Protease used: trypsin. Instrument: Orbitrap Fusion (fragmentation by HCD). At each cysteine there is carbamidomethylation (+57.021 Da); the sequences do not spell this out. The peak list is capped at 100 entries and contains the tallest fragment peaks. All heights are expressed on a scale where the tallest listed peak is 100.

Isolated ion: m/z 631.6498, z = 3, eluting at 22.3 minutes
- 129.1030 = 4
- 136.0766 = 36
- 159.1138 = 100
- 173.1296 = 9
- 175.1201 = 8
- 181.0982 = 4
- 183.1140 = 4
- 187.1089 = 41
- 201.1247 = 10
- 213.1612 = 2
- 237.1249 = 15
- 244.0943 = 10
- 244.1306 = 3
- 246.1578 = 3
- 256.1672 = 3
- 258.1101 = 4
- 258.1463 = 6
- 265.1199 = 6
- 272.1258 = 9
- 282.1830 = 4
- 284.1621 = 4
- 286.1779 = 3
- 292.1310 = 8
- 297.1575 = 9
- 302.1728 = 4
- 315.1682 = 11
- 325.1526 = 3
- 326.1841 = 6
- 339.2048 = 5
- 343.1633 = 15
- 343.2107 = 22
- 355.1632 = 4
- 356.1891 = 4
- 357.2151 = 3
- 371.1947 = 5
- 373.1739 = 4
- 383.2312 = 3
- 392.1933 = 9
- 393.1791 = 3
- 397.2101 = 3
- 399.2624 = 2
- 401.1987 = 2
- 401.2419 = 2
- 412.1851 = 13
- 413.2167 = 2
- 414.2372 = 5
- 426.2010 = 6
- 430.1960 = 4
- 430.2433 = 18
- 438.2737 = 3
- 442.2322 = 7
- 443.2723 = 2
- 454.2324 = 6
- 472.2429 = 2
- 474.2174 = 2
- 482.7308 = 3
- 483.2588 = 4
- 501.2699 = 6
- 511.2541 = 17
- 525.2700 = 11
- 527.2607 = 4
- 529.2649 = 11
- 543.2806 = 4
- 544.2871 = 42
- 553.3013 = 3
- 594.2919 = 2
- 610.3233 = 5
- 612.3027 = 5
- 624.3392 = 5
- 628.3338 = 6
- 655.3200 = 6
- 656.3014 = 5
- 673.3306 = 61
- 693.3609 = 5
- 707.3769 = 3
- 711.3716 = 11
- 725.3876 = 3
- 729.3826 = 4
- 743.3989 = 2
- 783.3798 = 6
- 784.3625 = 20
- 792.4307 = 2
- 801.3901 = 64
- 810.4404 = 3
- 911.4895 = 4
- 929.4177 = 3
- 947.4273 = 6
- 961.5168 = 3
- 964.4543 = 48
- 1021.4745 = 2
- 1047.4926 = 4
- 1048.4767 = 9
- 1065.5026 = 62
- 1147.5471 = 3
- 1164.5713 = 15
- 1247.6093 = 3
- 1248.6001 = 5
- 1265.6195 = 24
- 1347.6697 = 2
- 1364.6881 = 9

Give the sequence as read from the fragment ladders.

Since the precursor at m/z 631.6498 has charge 3+, its neutral mass is 1891.928 Da.

Here is the y series, read from the C-terminus and starting from water plus a proton (19.018):
y1 175.1201: +156.1023 = R
y2 246.1578: +71.0377 = A
y3 343.2107: +97.0529 = P
y4 430.2433: +87.0326 = S
y5 544.2871: +114.0438 = N
y6 673.3306: +129.0435 = E
y7 801.3901: +128.0595 = Q
y8 964.4543: +163.0642 = Y
y9 1065.5026: +101.0483 = T
y10 1164.5713: +99.0687 = V
y11 1265.6195: +101.0482 = T
y12 1364.6881: +99.0686 = V
Gap between the last y ion and the whole peptide (MH+): 528.25 = an unassigned stretch

The b series goes from the N-terminus, and its starting value is a proton (1.007):
b2 187.1089: +186.1016 = tentatively S + V, order unknown
b3 258.1463: +71.0374 = A
b4 373.1739: +115.0276 = D
b5 430.1960: +57.0221 = G
b6 529.2649: +99.0689 = V
b7 628.3338: +99.0689 = V
b8 729.3826: +101.0488 = T

Sequence with mass gaps: <gap 186.1016>ADGVVTVTYQENSPAR.

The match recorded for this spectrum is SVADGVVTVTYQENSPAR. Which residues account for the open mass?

SV weighs 186.100, for the gap of 186.1016.
The peptide's calculated mass is 1891.928 Da.

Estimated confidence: high
Peak identities: 136.0766 imm(Y); 159.1138 a2; 173.1296 int(VT-CO); 175.1201 y1; 183.1140 int(VT-H2O); 187.1089 b2; 201.1247 int(VT); 237.1249 int(TY-CO); 244.0943 int(EN); 246.1578 y2; 256.1672 int(GVV); 258.1101 int(QE); 258.1463 b3; 265.1199 int(TY); 272.1258 int(DGV); 284.1621 int(TVT-H2O); 292.1310 int(YQ); 302.1728 int(TVT); 326.1841 y3-NH3; 343.1633 int(VADG); 343.2107 y3; 355.1632 b4-H2O; 357.2151 int(GVVT); 371.1947 int(DGVV); 373.1739 b4; 392.1933 y7-H2O^2+; 393.1791 int(TYQ); 399.2624 int(VVTV); 401.1987 y7^2+; 401.2419 int(VTVT); 412.1851 b5-H2O; 413.2167 y4-NH3; 430.1960 b5; 430.2433 y4; 474.2174 y8-NH3^2+; 482.7308 y8^2+; 501.2699 a6; 511.2541 b6-H2O; 527.2607 y5-NH3; 529.2649 b6; 544.2871 y5; 610.3233 b7-H2O; 628.3338 b7; 655.3200 y6-H2O; 656.3014 y6-NH3; 673.3306 y6; 711.3716 b8-H2O; 729.3826 b8; 783.3798 y7-H2O; 784.3625 y7-NH3; 801.3901 y7; 810.4404 b9-H2O; 911.4895 b10-H2O; 947.4273 y8-NH3; 964.4543 y8; 1047.4926 y9-H2O; 1048.4767 y9-NH3; 1065.5026 y9; 1147.5471 y10-NH3; 1164.5713 y10; 1247.6093 y11-H2O; 1248.6001 y11-NH3; 1265.6195 y11; 1347.6697 y12-NH3; 1364.6881 y12